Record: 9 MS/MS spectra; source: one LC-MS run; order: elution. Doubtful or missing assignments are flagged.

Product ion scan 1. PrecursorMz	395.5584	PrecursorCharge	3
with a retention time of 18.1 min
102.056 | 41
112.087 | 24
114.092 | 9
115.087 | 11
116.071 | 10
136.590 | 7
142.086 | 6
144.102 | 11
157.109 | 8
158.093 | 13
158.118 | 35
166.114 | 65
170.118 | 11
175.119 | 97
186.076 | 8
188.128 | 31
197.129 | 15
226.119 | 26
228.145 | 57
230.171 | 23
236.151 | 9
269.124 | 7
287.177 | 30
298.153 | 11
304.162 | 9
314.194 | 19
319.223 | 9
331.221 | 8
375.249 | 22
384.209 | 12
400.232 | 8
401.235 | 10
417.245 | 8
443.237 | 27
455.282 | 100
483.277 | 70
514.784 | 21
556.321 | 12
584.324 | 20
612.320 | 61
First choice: (tmt)-D(-h2o)GVEIERR (90%)
Molecular formula: C47[13C]4H86N15[15N]O16
Explained intensity: 65%
Fragment matches:
y1 +R 175.119
y2 +R 331.221
y2(2+) 166.114
y4(2+) +IE 287.177
y6(2+) +VE 401.235
b2 +(tmt)-D(-h2o)G 384.209
b3 +V 483.277
b4 +E 612.320
y1-18 157.109
y1-17 158.093
y2-17 314.194
y3-17 443.237
y4-17 556.321
a3 455.282
a4 584.324
immonium E 102.056
immonium R-17 112.087
cleaved tag 230.171

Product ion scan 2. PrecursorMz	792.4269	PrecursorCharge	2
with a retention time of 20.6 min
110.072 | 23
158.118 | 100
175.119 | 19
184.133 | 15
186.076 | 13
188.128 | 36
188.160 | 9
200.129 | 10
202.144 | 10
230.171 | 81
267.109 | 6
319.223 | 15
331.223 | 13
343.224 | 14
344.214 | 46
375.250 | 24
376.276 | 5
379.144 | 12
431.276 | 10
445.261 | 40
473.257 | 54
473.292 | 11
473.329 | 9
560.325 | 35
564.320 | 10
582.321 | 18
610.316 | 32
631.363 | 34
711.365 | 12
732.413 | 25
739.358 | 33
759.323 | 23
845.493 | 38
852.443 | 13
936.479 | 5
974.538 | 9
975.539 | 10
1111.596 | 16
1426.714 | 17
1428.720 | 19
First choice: (tmt)-NEHELTASD(-h2o)K(tmt) (90%)
Molecular formula: C62[13C]8H112N16[15N]2O23
Explained intensity: 58%
Fragment matches:
y1 +K(tmt) 376.276
y2 +D(-h2o) 473.292
y3 +S 560.325
y4 +A 631.363
y5 +T 732.413
y6 +L 845.493
y7 +E 974.538
y8 +H 1111.596
b1 +(tmt)-N 344.214
b2 +E 473.257
b3 +H 610.316
b4 +E 739.358
b5 +L 852.443
a2 445.261
a3 582.321
a4 711.365
internal EH 267.109
immonium H 110.072
cleaved tag 230.171
y7 13C 975.539

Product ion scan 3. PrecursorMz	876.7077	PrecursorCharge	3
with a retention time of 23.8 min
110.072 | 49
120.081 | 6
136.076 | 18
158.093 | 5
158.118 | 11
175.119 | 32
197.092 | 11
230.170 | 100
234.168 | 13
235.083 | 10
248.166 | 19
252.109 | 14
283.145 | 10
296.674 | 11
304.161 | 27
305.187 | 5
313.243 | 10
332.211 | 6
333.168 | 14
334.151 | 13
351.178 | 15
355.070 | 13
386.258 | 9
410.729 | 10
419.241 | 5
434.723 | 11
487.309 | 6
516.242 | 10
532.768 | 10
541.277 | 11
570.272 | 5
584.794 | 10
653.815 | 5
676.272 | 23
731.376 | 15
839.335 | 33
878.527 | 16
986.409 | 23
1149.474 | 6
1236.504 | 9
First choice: VNHK(tmt)EEDSC(cam)SYFYC(cam)M(ox)EER (85%)
Molecular formula: C107[13C]4H163N28[15N]O39S3
Explained intensity: 72%
Fragment matches:
y1 +R 175.119
y2 +E 304.161
b3 +VNH 351.178
b5(2+) +K(tmt)E 419.241
b7(2+) +ED 541.277
b8(2+) +S 584.794
y1-17 158.093
y4-64 516.242
y5-64 676.272
y6-64 839.335
y7-64 986.409
y8-64 1149.474
y9-64 1236.504
b2-17 197.092
b3-18 333.168
b3-17 334.151
b5-17(2+) 410.729
b7-17(2+) 532.768
internal K(tmt)EED 731.376
immonium H 110.072
immonium F 120.081
immonium Y 136.076
cleaved tag 230.170

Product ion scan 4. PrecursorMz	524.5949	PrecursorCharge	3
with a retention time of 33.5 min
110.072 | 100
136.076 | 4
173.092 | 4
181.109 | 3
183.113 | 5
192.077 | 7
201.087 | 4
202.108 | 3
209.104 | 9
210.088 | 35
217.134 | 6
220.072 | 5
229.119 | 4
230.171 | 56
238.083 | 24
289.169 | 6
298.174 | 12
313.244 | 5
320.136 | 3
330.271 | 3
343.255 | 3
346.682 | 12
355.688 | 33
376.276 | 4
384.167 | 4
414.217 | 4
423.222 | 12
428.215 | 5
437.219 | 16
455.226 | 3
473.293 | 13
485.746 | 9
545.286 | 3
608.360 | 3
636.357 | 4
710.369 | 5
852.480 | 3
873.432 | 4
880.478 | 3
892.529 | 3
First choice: (tmt)-HK(succ)DYPFHAEV (85%)
Molecular formula: C70[13C]4H103N16[15N]O21
Explained intensity: 65%
Fragment matches:
y4 455.226
b2(2+) +(tmt)-HK(succ) 298.174
b3 +D 710.369
b3(2+) 355.688
b4 +Y 873.432
b4(2+) 437.219
b5(2+) +P 485.746
y2-18 229.119
b2-18(2+) 289.169
b3-18(2+) 346.682
b4-18(2+) 428.215
internal AE-28 173.092
internal HA-28 181.109
internal AE 201.087
internal HA 209.104
immonium H 110.072
immonium Y 136.076
cleaved tag 230.171

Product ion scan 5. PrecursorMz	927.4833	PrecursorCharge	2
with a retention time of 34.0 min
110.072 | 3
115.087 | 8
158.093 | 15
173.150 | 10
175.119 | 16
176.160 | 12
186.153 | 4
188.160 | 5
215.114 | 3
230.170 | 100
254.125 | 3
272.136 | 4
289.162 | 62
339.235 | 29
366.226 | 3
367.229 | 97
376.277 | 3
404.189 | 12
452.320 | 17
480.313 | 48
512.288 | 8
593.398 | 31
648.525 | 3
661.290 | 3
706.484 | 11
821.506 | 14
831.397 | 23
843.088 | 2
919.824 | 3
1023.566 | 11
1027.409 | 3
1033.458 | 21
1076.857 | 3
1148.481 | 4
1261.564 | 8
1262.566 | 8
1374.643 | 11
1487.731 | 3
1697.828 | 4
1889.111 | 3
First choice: (tmt)-HILIDSDVAQEDGGR (75%)
Fragment matches:
y1 +R 175.119
y3 +GG 289.162
y4 +D 404.189
y6 +QE 661.290
y8 +VA 831.397
y10 +SD 1033.458
y11 +D 1148.481
y12 +I 1261.564
y13 +L 1374.643
y14 +I 1487.731
b1 +(tmt)-H 367.229
b2 +I 480.313
b3 +L 593.398
b4 +I 706.484
b5 +D 821.506
b7 +SD 1023.566
b7(2+) 512.288
y1-17 158.093
y2-17 215.114
y3-17 272.136
a1 339.235
a2 452.320
immonium H 110.072
cleaved tag 230.170
y12 13C 1262.566

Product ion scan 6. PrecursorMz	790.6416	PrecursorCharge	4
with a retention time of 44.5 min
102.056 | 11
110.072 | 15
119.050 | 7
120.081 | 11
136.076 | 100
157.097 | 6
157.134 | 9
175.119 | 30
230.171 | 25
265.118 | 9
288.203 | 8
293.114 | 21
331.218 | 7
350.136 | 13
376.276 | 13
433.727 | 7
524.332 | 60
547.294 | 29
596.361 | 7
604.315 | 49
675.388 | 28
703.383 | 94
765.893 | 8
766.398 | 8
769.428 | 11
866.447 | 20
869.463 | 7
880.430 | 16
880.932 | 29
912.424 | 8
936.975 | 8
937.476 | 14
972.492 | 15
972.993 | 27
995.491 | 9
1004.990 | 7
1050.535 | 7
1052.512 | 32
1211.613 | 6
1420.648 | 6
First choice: (tmt)-TTDGVYEGVAIGGDRYPGSTFM(ox)DHVLR isolated at M+1 (40%)
Fragment matches:
y1 +R 175.119
y2 +L 288.203
y4 +HV 524.332
y16(2+) 912.424
b1 +(tmt)-T 331.218
b3 +TD 547.294
b4 +G 604.315
b5 +V 703.383
b6 +Y 866.447
b7 +E 995.491
b8 +G 1052.512
y7-64 869.463
y11-64 1211.613
y16-64(2+) 880.430
a5 675.388
internal GV 157.097
internal YE-28 265.118
internal YE 293.114
internal YEG 350.136
immonium E 102.056
immonium H 110.072
immonium F 120.081
immonium Y 136.076
cleaved tag 230.171
y16-64(2+) 13C 880.932

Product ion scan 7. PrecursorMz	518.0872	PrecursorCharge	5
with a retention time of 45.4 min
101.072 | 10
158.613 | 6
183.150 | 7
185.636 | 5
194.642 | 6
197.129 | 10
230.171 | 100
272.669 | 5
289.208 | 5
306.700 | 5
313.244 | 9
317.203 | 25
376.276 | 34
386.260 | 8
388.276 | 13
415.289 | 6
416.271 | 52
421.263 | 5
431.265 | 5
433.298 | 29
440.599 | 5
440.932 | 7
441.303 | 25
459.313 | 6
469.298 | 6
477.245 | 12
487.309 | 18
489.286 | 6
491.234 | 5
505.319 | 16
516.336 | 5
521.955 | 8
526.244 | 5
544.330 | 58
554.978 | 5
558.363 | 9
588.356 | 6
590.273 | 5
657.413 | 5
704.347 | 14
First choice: (tmt)-SVQITK(tmt)PLEDVEVM(ox)EK(tmt) + a calcium ion in place of two protons (+37.947 Da) (site open) (35%)
Fragment matches:
y1 +K(tmt) 376.276
y2 +E 505.319
b1 +(tmt)-S 317.203
b2 +V 416.271
b3 +Q 544.330
b4 +I 657.413
b6(2+) +TK(tmt) 558.363
y2-18 487.309
y3-64 588.356
a1 289.208
a2 388.276
a3 516.336
internal TK(tmt)-18 441.303
internal TK(tmt) 459.313
immonium Q 101.072
cleaved tag 230.171

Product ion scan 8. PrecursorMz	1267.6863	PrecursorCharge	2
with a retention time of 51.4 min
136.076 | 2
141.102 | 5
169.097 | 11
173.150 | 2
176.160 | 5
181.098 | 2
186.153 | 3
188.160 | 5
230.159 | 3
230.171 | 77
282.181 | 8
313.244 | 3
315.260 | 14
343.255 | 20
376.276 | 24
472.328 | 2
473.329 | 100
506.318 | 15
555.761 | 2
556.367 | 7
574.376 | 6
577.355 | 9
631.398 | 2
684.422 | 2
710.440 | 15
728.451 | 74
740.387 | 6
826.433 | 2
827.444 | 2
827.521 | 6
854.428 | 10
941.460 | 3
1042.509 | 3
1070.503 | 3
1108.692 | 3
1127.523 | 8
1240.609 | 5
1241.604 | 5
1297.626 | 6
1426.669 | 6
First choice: (tmt)-IYAM(diox)NSEGLGEPALVPGTPK(tmt) (90%)
Molecular formula: C107[13C]8H186N24[15N]2O35S
Explained intensity: 94%
Fragment matches:
y1 +K(tmt) 376.276
y2 +P 473.329
y3 +T 574.376
y4 +G 631.398
y5 +P 728.451
y6 +V 827.521
y9 +PAL 1108.692
b1 +(tmt)-I 343.255
b2 +Y 506.318
b3 +A 577.355
b4 +M(diox) 740.387
b5 +N 854.428
b6 +S 941.460
b7 +E 1070.503
b8 +G 1127.523
b9 +L 1240.609
b10 +G 1297.626
b11 +E 1426.669
y3-18 556.367
y5-18 710.440
a1 315.260
a5 826.433
a7 1042.509
internal PA-28 141.102
internal PA 169.097
internal PAL 282.181
immonium Y 136.076
cleaved tag 230.171
b9 13C 1241.604

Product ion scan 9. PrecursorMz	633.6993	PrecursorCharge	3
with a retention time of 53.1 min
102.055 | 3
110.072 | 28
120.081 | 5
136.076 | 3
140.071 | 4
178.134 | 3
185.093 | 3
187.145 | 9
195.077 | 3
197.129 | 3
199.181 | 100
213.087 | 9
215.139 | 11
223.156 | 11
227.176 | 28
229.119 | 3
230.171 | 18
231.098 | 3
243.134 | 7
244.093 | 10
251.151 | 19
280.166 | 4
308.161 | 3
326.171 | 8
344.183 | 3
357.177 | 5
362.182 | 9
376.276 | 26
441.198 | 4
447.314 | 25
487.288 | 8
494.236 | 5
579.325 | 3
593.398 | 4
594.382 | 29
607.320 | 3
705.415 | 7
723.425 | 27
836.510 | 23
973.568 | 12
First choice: LLETIDQLHLEFAK(tmt) (99%)
Molecular formula: C85[13C]4H144N19[15N]O25
Explained intensity: 90%
Fragment matches:
y1 +K(tmt) 376.276
y2 +A 447.314
y3 +F 594.382
y4 +E 723.425
y5 +L 836.510
y6 +H 973.568
y6(2+) 487.288
b2 +LL 227.176
y4-18 705.415
a2 199.181
internal TI-28 187.145
internal TI-18 197.129
internal ET-18 213.087
internal TI 215.139
internal LH-28 223.156
internal ID 229.119
internal ET 231.098
internal LE 243.134
internal DQ 244.093
internal LH 251.151
internal LET-18 326.171
internal LET 344.183
internal IDQ 357.177
internal DQLH 494.236
immonium E 102.055
immonium H 110.072
immonium F 120.081
cleaved tag 230.171

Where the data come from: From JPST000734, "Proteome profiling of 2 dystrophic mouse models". Sample source (organism): Mus musculus. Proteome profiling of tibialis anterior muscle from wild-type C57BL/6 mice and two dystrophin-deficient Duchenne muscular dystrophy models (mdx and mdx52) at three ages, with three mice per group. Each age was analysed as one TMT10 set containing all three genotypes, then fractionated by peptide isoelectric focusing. Recorded for this sample: strain: C57BL/6 background; material: tibialis anterior muscle; health: mixed: healthy and Duchenne muscular dystrophy models; time: 80 weeks of age; multiplexed genotypes: wild type, mdx, mdx52 (3 mice each); fraction: IEF fraction 54. The digesting enzyme was trypsin. Tandem mass spectra were obtained on Q Exactive by means of HCD fragmentation.